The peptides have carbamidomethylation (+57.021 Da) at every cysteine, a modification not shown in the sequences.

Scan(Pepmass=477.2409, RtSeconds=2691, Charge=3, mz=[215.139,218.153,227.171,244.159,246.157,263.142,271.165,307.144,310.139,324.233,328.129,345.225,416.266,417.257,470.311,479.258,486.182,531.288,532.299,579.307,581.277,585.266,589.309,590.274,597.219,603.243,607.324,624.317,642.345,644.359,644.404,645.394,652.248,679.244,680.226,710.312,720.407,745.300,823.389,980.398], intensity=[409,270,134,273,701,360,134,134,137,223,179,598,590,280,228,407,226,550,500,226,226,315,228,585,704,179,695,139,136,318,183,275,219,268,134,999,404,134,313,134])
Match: SDHEQLLQNFAK (prob. 90%)
Modified residues: none
Calculated monoisotopic mass: 1428.6997 Da
Error: +0.8 ppm
Matched intensity: 29%
Bond coverage: 5 of 11
Peak labels:
- 218.153: y2+
- 479.258: y4+
- 607.324: y5+
- 720.407: y6+
- 597.219: b5+
- 710.312: b6+
- 823.389: b7+

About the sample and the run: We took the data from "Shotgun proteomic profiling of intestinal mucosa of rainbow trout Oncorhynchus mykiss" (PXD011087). Taxonomy: Oncorhynchus mykiss. Rainbow trout were bath-exposed to Yersinia ruckeri biotype 1 (CSF007-82) or biotype 2 (A7959-11), or mock-exposed to sterile broth, and the posterior intestinal mucosa was sampled to profile proteome changes. Pools of three fish form three biological replicates per group; these runs are the information-dependent acquisition runs at 3 days post exposure. The sample: material: posterior intestinal mucosa; treatment: Yersinia ruckeri biotype 1 (CSF007-82) bath exposure; time: 3 days post exposure; extract: FASP tryptic digest. The peptides come from proteins digested with trypsin. The data come from TripleTOF 5600.